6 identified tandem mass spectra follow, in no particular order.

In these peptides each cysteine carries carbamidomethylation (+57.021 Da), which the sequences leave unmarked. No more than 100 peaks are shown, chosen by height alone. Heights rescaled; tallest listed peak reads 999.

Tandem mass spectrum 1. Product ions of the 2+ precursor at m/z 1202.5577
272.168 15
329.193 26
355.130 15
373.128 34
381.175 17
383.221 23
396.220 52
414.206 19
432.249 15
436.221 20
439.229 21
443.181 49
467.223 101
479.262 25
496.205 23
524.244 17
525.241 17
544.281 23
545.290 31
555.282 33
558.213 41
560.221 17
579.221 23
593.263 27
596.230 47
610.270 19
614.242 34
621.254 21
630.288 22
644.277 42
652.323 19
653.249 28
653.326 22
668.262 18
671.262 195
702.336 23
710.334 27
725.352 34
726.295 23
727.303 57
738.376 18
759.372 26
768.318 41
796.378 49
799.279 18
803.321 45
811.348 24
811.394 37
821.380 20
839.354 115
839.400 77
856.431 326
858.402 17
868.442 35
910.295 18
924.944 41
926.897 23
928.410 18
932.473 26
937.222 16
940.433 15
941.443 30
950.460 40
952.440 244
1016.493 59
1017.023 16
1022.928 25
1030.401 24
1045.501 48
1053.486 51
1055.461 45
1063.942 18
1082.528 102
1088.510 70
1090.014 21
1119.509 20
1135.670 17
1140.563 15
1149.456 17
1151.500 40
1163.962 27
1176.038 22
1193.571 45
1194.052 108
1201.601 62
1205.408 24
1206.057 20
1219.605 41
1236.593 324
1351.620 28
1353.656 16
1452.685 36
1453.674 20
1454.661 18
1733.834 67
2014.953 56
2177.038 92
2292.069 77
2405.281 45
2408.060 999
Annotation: 856.431 = y9 | 1236.593 = y13 | 952.440 = b11 | 671.262 = b8 | 839.354 = b10 | 1194.052 = prec-NH3²⁺ | 1082.528 = y11 | 467.223 = int PSGGPA | 839.400 = y9-NH3 | 1088.510 = y24²⁺ | 1733.834 = y18 | 1016.493 = y22²⁺ | 2014.953 = y22-NH3 | 1053.486 = b12 | 596.230 = b7-H2O | 1193.571 = prec-H2O²⁺ | 768.318 = b9 | 1452.685 = y15 | 373.128 = b4 | 614.242 = b7 | 653.249 = b8-H2O | 1351.620 = y14 | 759.372 = y8 | 329.193 = y3 | 544.281 = y5 | 381.175 = int PGPE | 355.130 = b4-H2O | 272.168 = y2
Call: (ac)-ADSGPSGGPALTDPGPEPGSANTGPR
Confidence in the match: 0.99
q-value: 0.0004; Order taken from the database: A1-D2, S3-G4, P5-G7, P14-G15, P16-E17, G19-A21, N22-T23, P25-R26

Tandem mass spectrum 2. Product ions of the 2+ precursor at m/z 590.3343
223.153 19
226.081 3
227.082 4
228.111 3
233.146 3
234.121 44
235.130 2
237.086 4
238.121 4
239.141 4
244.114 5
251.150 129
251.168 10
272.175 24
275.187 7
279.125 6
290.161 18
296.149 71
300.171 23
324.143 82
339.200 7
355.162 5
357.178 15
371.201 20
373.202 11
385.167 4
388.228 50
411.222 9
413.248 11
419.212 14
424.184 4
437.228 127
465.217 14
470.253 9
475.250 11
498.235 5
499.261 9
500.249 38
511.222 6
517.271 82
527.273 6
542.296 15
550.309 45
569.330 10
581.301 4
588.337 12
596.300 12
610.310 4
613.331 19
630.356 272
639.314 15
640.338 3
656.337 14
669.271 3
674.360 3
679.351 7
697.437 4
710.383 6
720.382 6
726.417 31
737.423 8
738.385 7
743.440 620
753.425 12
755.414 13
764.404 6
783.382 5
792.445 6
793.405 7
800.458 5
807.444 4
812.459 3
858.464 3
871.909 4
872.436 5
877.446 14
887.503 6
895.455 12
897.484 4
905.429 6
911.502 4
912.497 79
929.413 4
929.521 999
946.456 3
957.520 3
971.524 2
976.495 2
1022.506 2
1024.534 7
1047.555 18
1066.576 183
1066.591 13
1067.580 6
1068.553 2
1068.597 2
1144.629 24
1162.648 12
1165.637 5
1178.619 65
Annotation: 929.521 = y7 | 743.440 = y6 | 630.356 = y5 | 1066.576 = y8 | 251.150 = b2 | 437.228 = b3 | 324.143 = int HW | 517.271 = y4 | 912.497 = y7-NH3 | 296.149 = int HW-CO | 388.228 = y3 | 550.309 = b4 | 500.249 = y4-NH3 | 726.417 = y6-NH3 | 272.175 = int WL-CO | 300.171 = int WL | 371.201 = y3-NH3 | 223.153 = a2 | 613.331 = y5-NH3 | 542.296 = int WLIE | 357.178 = int IEN | 499.261 = y4-H2O | 792.445 = b6 | 1067.580 = y8 isotope | 911.502 = y7-H2O
Call: LHWLIENVR
Confidence in the match: 0.99
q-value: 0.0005; Order taken from the database: N7-R9

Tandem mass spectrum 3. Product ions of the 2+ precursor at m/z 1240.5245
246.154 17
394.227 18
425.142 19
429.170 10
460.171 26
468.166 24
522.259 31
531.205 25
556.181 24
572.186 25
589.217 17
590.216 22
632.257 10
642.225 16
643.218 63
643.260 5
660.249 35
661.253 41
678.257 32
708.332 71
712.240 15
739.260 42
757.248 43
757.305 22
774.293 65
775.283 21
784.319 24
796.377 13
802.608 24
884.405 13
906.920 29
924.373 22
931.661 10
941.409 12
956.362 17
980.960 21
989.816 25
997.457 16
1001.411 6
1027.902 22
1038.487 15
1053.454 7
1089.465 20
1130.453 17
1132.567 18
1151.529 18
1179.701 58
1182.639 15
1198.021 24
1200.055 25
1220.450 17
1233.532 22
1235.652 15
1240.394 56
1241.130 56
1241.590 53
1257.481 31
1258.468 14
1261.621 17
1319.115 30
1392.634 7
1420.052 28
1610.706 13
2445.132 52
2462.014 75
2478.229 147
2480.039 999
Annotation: 2480.039 = prec | 708.332 = y6 | 774.293 = b7 | 643.218 = b6-NH3 | 660.249 = b6 | 522.259 = y4 | 1257.481 = b11 | 460.171 = b4 | 572.186 = b5-NH3 | 589.217 = b5 | 246.154 = y2 | 642.225 = b6-H2O | 632.257 = a6 | 1053.454 = y9
Call: ESENEANPEEQGLEESGEEFAR
Confidence in the match: 0.90
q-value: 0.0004; Order taken from the database: E1-N4, P8-Q11, G12-L13, E14-S16, G17-E18, E19-F20, A21-R22

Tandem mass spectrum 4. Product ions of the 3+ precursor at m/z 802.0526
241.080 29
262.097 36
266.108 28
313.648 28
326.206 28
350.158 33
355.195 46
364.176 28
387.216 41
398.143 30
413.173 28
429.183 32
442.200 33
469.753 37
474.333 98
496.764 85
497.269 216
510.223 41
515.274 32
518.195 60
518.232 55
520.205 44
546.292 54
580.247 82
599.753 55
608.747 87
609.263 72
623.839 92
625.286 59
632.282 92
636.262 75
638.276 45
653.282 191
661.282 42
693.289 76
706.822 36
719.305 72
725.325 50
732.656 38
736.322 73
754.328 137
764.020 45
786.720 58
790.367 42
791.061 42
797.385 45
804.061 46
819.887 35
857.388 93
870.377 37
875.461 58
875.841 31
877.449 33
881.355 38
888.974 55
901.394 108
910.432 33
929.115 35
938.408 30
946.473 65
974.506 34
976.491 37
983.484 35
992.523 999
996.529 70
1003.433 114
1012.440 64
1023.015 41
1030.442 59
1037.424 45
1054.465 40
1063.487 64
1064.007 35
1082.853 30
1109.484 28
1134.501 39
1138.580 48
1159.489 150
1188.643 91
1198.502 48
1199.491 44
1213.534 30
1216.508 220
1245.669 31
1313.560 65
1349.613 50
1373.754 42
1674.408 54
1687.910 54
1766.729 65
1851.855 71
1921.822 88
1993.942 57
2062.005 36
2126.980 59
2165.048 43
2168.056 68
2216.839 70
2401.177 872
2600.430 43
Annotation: 992.523 = y8 | 1216.508 = b10 | 653.282 = b5 | 1159.489 = b9 | 754.328 = b6 | 901.394 = b7 | 474.333 = y4 | 632.282 = int PCNFL | 1188.643 = y10 | 608.747 = b10²⁺ | 496.764 = y8²⁺ | 580.247 = b9²⁺ | 636.262 = b5-NH3 | 736.322 = b6-H2O | 1313.560 = b11 | 1766.729 = b15-NH3 | 1012.440 = b8-H2O | 1030.442 = b8 | 625.286 = a5 | 599.753 = b10-H2O²⁺ | 546.292 = y9²⁺ | 1198.502 = b10-H2O | 1199.491 = b10-NH3 | 706.822 = b12²⁺ | 974.506 = y8-H2O | 442.200 = b7-H2O²⁺ | 877.449 = y7-H2O | 1245.669 = y11
Call: QHCQVTFEEGPVPCNFLLTK
Confidence in the match: 0.90
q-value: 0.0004; Order taken from the database: Q1-V5, P13-F16, L17-K20

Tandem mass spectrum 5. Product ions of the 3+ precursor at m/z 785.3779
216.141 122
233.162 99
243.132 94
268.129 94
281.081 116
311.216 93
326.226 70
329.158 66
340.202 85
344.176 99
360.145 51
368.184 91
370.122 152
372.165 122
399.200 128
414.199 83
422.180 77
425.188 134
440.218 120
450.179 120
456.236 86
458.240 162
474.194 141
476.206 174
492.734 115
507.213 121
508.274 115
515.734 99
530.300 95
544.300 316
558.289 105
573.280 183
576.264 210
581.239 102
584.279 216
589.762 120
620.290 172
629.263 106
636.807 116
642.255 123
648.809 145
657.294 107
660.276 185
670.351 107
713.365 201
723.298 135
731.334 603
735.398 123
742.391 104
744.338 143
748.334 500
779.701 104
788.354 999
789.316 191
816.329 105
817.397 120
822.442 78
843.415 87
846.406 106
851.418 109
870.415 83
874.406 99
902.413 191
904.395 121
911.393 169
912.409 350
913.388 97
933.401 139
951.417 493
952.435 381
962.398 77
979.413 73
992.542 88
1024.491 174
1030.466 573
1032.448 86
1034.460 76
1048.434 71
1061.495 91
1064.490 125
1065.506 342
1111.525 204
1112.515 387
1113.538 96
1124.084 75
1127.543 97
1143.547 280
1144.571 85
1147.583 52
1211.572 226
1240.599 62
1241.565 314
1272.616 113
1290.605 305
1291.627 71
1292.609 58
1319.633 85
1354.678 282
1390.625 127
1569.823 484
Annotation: 788.354 = y8 | 731.334 = y7 | 1030.466 = b8 | 951.417 = y9 | 1290.605 = b10 | 1143.547 = b9 | 1211.572 = y11 | 584.279 = y6-H2O | 789.316 = b6 | 902.413 = b7 | 476.206 = y9²⁺ | 458.240 = y4 | 933.401 = y9-H2O | 1064.490 = y10 | 440.218 = y4-H2O | 636.807 = b10-H2O²⁺ | 1272.616 = b10-H2O | 779.701 = prec-NH3³⁺ | 515.734 = b8²⁺ | 874.406 = a7 | 243.132 = b2
Call: EIMDHYLQLFLYGEGSHSSK
Confidence in the match: 0.99
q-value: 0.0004; Order taken from the database: E1-I2, M3-Y6, E14-S16, H17-K20

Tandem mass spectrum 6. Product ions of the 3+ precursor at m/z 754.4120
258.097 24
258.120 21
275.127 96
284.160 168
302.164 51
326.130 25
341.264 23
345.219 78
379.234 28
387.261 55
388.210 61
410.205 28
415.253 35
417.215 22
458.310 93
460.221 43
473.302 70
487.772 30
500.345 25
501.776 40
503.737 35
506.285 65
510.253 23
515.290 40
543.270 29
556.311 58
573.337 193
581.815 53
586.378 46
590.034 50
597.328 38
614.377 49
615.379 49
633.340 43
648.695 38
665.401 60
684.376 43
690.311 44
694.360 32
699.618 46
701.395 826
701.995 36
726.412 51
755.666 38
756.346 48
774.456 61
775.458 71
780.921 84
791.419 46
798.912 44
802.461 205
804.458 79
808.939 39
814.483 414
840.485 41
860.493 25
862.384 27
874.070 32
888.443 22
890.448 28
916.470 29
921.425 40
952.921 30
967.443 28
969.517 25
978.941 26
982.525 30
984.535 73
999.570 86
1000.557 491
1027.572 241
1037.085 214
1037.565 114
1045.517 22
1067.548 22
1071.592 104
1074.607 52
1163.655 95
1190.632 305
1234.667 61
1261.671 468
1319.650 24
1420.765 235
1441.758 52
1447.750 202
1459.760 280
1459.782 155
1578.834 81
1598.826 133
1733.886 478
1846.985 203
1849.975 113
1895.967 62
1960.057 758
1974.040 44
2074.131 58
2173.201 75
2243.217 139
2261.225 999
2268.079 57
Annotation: 2261.225 = prec | 701.395 = y6 | 1960.057 = y16 | 1000.557 = y8 | 1733.886 = y14 | 1261.671 = b11 | 814.483 = y7 | 1190.632 = b10 | 1459.760 = y12 | 1027.572 = b9 | 1037.085 = y17²⁺ | 802.461 = b7 | 1846.985 = y15 | 1447.750 = b12 | 573.337 = y5 | 284.160 = b3-H2O | 1071.592 = y9 | 275.127 = int HH | 458.310 = y4 | 999.570 = a9 | 780.921 = b13²⁺ | 1578.834 = y13-H2O | 345.219 = y3 | 388.210 = int IHH | 1234.667 = y10 | 665.401 = b6 | 556.311 = y5-NH3 | 387.261 = a4 | 1441.758 = y12-H2O | 1974.040 = b17 | 798.912 = y13²⁺ | 460.221 = int PQYA | 684.376 = y6-NH3 | 415.253 = b4
Call: STLLIHHPQYAWLQDLGLR
Confidence in the match: 0.99
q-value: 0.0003; Order taken from the database: S1-T2, P8-Q9, L18-R19

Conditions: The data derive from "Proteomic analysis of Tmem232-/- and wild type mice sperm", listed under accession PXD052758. Sample: Mus musculus. The study asks how loss of the transmembrane protein TMEM232 causes immotile, malformed sperm and male infertility in mice. Sperm from caudal epididymides of three Tmem232 knockout and three wild-type adult mice were compared by TMT-labelled quantitative proteomics. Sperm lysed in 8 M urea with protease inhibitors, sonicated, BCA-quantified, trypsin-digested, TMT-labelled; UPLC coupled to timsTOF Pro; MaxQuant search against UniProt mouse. Peptides were generated by digestion with trypsin. The mass spectrometer was timsTOF Pro. Multiply charged fragments may be listed at their singly charged m/z, since the data were charge-deconvoluted.